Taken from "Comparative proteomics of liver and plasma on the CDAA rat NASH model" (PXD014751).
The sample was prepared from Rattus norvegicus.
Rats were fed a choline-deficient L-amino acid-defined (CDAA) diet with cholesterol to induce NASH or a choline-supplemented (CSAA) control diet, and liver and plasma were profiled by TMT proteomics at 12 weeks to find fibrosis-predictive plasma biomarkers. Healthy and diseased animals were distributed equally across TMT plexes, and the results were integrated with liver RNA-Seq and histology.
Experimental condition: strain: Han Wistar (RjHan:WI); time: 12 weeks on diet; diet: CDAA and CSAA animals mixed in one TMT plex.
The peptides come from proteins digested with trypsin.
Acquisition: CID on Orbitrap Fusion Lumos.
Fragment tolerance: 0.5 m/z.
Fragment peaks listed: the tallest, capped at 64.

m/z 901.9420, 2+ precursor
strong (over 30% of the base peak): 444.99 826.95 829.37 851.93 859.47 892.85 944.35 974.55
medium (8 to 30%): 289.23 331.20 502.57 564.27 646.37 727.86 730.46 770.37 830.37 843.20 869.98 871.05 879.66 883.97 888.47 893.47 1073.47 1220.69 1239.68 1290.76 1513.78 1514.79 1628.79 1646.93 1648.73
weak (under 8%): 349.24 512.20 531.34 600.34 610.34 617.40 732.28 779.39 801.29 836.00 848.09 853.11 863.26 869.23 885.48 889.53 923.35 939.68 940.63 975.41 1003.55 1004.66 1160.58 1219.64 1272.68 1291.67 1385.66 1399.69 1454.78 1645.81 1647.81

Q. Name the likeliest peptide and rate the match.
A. {"(+229.16)-STQALEDPPAC(+57.02)GTLN": "99%"}

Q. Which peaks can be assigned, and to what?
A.
b(7): 974.55
y(8): 829.37
prec-H2O 2+: 892.85
b(6): 859.47
y(9): 944.35
b(10): 1239.68
y(10): 1073.47
b(5): 730.46
y(5): 564.27
y(8) iso1: 830.37
a(1): 289.23
y(13): 1385.66
b(11): 1399.69
y(7): 732.28
b(7) iso1: 975.41
b(4): 617.40
b(4)-NH3: 600.34